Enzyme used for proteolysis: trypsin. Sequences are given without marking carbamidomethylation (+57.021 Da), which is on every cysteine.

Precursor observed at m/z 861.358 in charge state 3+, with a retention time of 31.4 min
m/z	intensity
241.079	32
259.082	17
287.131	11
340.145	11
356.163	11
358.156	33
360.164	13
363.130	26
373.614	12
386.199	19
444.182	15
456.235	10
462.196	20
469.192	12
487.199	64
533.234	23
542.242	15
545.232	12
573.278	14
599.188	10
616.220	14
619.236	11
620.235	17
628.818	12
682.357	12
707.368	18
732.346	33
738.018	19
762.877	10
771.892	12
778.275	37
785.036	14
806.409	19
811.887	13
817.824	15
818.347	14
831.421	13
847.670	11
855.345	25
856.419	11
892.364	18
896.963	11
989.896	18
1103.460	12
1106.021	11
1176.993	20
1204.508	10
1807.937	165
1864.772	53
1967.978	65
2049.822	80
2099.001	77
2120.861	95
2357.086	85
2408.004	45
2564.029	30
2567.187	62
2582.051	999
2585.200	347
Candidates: {"SSGMVAADNDERMMHCQNMLER": 0.90}
PTMs: only the fixed ones
Theoretical neutral mass: 2581.0600 Da
Share of listed intensity explained: 47%
Neutral mass: 2581.052 Da
Identified fragments:
287.13 y2-NH3
363.13 b4
444.18 b5-H2O
462.20 b5
533.23 b6
855.35 parent-H2O+++
989.90 y15++
1204.51 y20++
2049.82 y16
2120.86 y17
2408.00 y20
2582.05 parent